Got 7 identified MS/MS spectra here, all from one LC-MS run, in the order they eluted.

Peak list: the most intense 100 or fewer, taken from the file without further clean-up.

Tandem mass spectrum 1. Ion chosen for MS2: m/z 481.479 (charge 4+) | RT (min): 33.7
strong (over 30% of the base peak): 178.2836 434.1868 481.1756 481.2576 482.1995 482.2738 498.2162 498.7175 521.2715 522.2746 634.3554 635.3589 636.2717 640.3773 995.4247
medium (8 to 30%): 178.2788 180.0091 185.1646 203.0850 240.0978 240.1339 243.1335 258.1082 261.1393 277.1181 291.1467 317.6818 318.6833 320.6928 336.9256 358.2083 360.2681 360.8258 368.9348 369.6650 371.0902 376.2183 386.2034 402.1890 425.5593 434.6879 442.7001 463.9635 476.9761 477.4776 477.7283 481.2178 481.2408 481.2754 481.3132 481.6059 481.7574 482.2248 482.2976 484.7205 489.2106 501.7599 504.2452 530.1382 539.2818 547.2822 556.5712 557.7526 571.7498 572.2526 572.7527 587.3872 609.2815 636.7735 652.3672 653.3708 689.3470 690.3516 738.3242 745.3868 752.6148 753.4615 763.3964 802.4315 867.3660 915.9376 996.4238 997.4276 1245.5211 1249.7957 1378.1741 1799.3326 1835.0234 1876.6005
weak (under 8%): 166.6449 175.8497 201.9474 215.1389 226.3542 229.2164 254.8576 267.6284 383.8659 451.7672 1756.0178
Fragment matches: y4-H2O 521.2715, y5-H2O 634.3554, b8^2 498.2162, b8^2 13C 498.7175, b8 995.4247, y4-H2O 13C 522.2746, b10^2 636.2717, b7^2 434.1868, y5-H2O 13C 635.3589, b10^2 13C 636.7735, b9^2 571.7498, internal-FE 277.1181, b6 738.3242, y3-H2O 358.2083, y5-H2O^2 317.6818, b8 13C 996.4238, b7 867.3660, y4 539.2818, b9^2 13C 572.2526, precursor-H2O^4 476.9761, b9^2 13C2 572.7527, b5 609.2815, b6^2 369.6650, y3 376.2183, internal-EQ-H2O 240.0978, internal-EQ 258.1082, y4-H2O^2 261.1393, y6-H2O 763.3964, b7^2 13C 434.6879, y5 652.3672, b8-H2O^2 489.2106, b8 13C2 997.4276, internal-LE 243.1335, internal-LE-CO 215.1389
Candidates, best first: {"M[+15.9949]PHNLEEQFEIYTQK": "firm"}
Modifications: oxidation on M1
Protein: Pyruvate dehydrogenase E1 component subunit alpha (pdhA, P21881)
Order not shown by the fragments: M1-L5, T13-K15

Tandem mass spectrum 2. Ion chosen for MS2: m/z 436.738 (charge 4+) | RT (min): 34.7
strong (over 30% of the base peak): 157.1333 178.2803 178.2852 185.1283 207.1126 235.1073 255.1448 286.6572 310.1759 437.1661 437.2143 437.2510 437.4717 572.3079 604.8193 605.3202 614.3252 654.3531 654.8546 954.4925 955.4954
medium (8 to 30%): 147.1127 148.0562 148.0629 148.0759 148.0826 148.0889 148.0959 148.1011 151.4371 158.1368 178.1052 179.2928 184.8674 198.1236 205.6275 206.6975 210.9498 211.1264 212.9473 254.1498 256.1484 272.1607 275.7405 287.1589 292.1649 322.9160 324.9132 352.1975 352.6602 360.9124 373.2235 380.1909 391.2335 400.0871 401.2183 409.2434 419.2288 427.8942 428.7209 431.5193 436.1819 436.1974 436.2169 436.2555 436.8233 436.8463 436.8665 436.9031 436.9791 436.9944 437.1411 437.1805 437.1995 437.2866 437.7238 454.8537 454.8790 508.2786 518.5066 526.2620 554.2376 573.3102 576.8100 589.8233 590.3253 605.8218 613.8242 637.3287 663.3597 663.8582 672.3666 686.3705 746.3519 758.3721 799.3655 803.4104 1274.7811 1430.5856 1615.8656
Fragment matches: y11-H2O^2 604.8193, y8 954.4925, a2 157.1333, y11-H2O^2 13C 605.3202, y8 13C 955.4954, y2 310.1759, b2 185.1283, y12-H2O^2 654.3531, y12-H2O^2 13C 654.8546, y4 572.3079, y4^2 286.6572, b4-H2O 401.2183, b3-H2O 254.1498, y12^2 13C 663.8582, b3 272.1607, y1 147.1127, y3 409.2434, y11^2 613.8242, y12^2 663.3597, y11-H2O^2 13C2 605.8218, y4 13C 573.3102, b4 419.2288, y3-H2O 391.2335, y6 758.3721, y2-H2O 292.1649, y4^2 13C 287.1589, a2 13C 158.1368
Candidates, best first: {"AISFVGSKPVGEYVYK": "firm"}
Modifications: none
Protein: Malonate-semialdehyde dehydrogenase (iolA, P42412)
Order not shown by the fragments: A1-I2, G6-K8, P9-V10, G11-E12

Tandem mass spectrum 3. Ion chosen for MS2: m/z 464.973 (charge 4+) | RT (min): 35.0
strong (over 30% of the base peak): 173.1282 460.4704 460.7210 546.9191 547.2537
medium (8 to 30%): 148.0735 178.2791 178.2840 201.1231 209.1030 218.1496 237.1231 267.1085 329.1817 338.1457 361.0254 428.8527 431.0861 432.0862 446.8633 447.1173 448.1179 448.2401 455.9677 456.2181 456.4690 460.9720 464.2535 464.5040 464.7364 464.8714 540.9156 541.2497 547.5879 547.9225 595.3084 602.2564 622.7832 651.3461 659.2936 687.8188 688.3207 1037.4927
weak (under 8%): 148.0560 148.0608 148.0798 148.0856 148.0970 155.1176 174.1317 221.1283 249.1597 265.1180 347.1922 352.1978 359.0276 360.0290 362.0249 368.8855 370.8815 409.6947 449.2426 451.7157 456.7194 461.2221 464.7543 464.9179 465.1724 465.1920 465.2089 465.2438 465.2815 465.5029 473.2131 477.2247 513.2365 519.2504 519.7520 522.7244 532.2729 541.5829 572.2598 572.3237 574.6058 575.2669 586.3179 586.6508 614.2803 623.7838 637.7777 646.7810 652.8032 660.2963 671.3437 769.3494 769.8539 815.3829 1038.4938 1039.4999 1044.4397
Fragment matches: a2 173.1282, precursor-H2O^4 460.4704, precursor-NH3^4 460.7210, y4 448.2401, b2 201.1231, y2 218.1496, y9-H2O 1037.4927, y12-H2O^2 13C 688.3207, y12-H2O^2 687.8188, y5 595.3084, internal-AHE 338.1457, b11-H2O^2 622.7832, precursor-NH3^4 13C 460.9720, y3-H2O 329.1817, y9-H2O^2 519.2504, y9-H2O 13C 1038.4938, y3 347.1922, precursor-NH3^4 13C2 461.2221, internal-TYAH 473.2131, y9-H2O^2 13C 519.7520, y13-H2O^2 13C 769.8539, y4 13C 449.2426, y9-H2O 13C2 1039.4999, a2 13C 174.1317, y13-H2O^2 769.3494
Candidates, best first: {"TVTYAHEPFTDFTEAK": "good"}
Modifications: none
Protein: 1-pyrroline-5-carboxylate dehydrogenase (rocA, P39634)
Order not shown by the fragments: T1-V2, T3-D11, A15-K16

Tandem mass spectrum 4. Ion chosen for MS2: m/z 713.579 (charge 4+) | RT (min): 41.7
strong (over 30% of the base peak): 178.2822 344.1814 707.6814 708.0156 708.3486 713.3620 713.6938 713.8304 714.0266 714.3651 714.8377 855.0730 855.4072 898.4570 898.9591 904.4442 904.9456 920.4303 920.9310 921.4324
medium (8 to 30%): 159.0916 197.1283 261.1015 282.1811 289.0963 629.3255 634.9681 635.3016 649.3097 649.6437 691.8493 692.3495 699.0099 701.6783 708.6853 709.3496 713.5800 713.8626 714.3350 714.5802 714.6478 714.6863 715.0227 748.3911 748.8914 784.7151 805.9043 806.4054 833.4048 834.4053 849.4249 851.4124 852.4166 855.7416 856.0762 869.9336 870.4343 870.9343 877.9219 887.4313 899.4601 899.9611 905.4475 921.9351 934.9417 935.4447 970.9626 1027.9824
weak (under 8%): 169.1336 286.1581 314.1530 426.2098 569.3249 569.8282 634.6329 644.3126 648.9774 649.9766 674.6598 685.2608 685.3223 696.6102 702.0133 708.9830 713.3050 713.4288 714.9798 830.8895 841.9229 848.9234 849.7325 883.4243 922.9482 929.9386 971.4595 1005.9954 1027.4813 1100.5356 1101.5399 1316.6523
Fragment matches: y23^3 13C 855.4072, precursor^4 13C 713.8304, y23^3 855.0730, y23^3 13C2 855.7416, b2 289.0963, precursor^4 713.5800, y16^2 13C 935.4447, y14^2 834.4053, y18^2 13C 1027.9824, y23^3 13C3 856.0762, a2 261.1015, y16^2 934.9417, y15^2 877.9219, b6 685.2608, y18^2 1027.4813, y18^3 685.3223
Candidates, best first: {"NC[+71.0371]PDPSLNANSQSHPEFSSELEHIK": "good"}
Protein: Putative phage-related protein YobO (yobO, O34433)

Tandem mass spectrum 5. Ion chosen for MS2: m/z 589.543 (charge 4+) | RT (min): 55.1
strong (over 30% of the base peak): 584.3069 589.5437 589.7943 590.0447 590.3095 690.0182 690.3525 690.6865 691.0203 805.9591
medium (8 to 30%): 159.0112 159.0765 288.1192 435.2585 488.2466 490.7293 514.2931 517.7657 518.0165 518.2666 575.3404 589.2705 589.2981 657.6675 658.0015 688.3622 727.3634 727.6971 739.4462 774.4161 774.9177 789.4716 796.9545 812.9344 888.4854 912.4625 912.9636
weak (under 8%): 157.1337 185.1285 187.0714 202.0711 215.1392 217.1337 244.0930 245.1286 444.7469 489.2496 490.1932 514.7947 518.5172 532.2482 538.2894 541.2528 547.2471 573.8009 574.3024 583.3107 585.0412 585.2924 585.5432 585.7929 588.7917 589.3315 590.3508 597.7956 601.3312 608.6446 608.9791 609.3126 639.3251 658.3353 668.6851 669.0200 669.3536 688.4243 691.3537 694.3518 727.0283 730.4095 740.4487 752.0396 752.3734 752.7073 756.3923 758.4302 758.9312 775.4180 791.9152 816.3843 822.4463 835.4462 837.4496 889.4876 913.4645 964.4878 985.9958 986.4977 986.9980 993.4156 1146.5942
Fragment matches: y18^3 13C 690.3525, y18^3 690.0182, y18^3 13C2 690.6865, precursor^4 13C 589.7943, precursor^4 13C2 590.0447, precursor^4 589.5437, y18^3 13C3 691.0203, b3 288.1192, b2 159.0765, y18^4 13C 518.0165, y18^4 517.7657, y18^4 13C2 518.2666, y16^2 13C 912.9636, y16^2 912.4625, y17^3 657.6675, y8 888.4854, y17^3 13C 658.0015, y16^2 13C2 913.4645, y17^3 13C2 658.3353, y16^3 608.6446, y16^3 13C 608.9791, y18^4 13C3 518.5172, y16^3 13C2 609.3126, y17^2 985.9958, y20^3 13C 752.3734, y20^3 13C2 752.7073, y20^3 752.0396, y8^2 444.7469, y17^2 13C 986.4977, y17^2 13C2 986.9980, precursor-NH3^4 585.2924, y8 13C 889.4876, precursor-NH3^4 13C2 585.7929, precursor-NH3^4 13C 585.5432, precursor-H2O^4 585.0412
Candidates, best first: {"TGEPFGFM[+15.9949]HYGVKPDIITMAK": "firm"}
Modifications: oxidation on M8
Protein: Uncharacterized aminotransferase YhxA (yhxA, P33189)
Order not shown by the fragments: G6-K13, P14-K21

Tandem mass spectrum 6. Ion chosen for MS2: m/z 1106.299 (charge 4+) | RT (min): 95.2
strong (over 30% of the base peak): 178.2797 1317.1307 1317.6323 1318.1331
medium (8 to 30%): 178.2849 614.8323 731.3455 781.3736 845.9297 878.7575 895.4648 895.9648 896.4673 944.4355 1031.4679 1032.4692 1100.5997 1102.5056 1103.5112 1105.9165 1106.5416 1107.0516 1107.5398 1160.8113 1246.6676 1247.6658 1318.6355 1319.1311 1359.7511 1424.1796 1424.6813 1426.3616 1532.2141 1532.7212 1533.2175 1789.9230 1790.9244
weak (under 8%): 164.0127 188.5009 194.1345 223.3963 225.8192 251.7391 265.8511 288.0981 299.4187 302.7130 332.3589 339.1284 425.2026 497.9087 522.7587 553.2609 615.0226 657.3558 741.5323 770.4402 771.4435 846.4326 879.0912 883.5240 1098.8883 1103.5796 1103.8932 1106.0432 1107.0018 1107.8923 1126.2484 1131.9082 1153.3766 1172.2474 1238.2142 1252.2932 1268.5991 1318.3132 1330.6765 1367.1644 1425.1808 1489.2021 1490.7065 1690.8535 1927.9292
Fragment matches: y24^2 13C 1317.6323, y24^2 13C2 1318.1331, y24^2 1317.1307, y24^2 13C3 1318.6355, y8 1031.4679, y28^2 13C 1532.7212, y9 1102.5056, b16 1789.9230, y28^2 1532.2141, b15^2 845.9297, b16^2 895.4648, y8 13C 1032.4692, b12 1359.7511, y26^2 13C 1424.6813, y28^2 13C2 1533.2175, b16 13C 1790.9244, y7 944.4355, b16^2 13C2 896.4673, y26^2 1424.1796, b11 13C 1247.6658, y9 13C 1103.5112, b16^2 13C 895.9648, b11-H2O^2 614.8323, y6 781.3736, b11 1246.6676, b8 883.5240, y3 425.2026, b6 657.3558, b7 770.4402, b7 13C 771.4435, y26^2 13C2 1425.1808, b15^2 13C 846.4326, y23^2 1268.5991, b15 1690.8535, y4 553.2609
Candidates, best first: {"KQETAVLLDTFISEDVPPADAAHALAESC[+71.0371]LLASYEVQDYK": "good"}
Protein: Probable cytosol aminopeptidase (pepA, O32106)

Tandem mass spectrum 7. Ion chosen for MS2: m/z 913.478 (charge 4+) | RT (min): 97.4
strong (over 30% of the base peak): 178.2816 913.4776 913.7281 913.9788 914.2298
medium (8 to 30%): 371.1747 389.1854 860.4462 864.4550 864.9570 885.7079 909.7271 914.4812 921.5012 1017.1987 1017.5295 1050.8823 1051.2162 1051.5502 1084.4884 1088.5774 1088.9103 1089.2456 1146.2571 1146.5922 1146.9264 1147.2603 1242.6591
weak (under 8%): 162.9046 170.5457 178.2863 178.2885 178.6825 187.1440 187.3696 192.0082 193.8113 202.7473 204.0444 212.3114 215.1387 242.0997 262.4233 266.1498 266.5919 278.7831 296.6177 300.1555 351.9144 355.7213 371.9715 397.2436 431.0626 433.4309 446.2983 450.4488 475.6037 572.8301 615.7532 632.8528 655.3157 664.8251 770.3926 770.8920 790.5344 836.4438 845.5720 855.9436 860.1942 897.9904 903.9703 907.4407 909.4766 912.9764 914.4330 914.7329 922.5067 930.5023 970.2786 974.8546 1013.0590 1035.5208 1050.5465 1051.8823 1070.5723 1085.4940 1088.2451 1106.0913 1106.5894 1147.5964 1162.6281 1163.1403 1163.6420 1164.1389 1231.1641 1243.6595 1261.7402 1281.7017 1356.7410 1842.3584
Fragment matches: precursor^4 13C 913.7281, precursor^4 13C3 914.2298, precursor^4 13C2 913.9788, precursor^4 913.4776, y31^3 13C 1146.5922, y31^3 13C3 1147.2603, y31^3 13C2 1146.9264, y30^3 13C3 1089.2456, y30^3 13C 1088.5774, y31^3 1146.2571, y16^2 864.4550, y11 1242.6591, y30^3 13C2 1088.9103, y16^2 13C 864.9570, b3-H2O 371.1747, b3 389.1854, y21^2 1106.0913, y21^2 13C 1106.5894, y29^3 1050.5465, y30^3 1088.2451, y22^2 1162.6281, y20^2 1070.5723, b2 215.1387, y11 13C 1243.6595, y16-NH3^2 855.9436, y23^2 1231.1641, y19^2 1013.0590, a2 187.1440, b29^3 1035.5208, b11-H2O^2 655.3157, internal-LAD 300.1555
Candidates, best first: {"LTC[+71.0371]LTEMLDVHLADALIGDSLIGGAEQRPIWTK": "good"}
Protein: Uncharacterized peptidase YuxL (yuxL, P39839)

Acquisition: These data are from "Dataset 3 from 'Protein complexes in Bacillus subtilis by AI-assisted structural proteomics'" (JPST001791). The sample was obtained from Bacillus subtilis subsp. subtilis str. 168. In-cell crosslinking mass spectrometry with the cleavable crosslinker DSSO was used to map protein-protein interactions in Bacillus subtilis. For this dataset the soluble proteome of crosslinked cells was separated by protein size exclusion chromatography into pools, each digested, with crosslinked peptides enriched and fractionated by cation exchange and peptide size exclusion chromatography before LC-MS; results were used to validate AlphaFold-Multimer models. Experimental condition: strain: 168; material: cells, soluble proteome; treatment: in-cell crosslinking with DSSO; extract: crosslinked peptides enriched by cation exchange and size exclusion chromatography. The protein sample was treated with trypsin for digestion. Instrument | Orbitrap Fusion Lumos.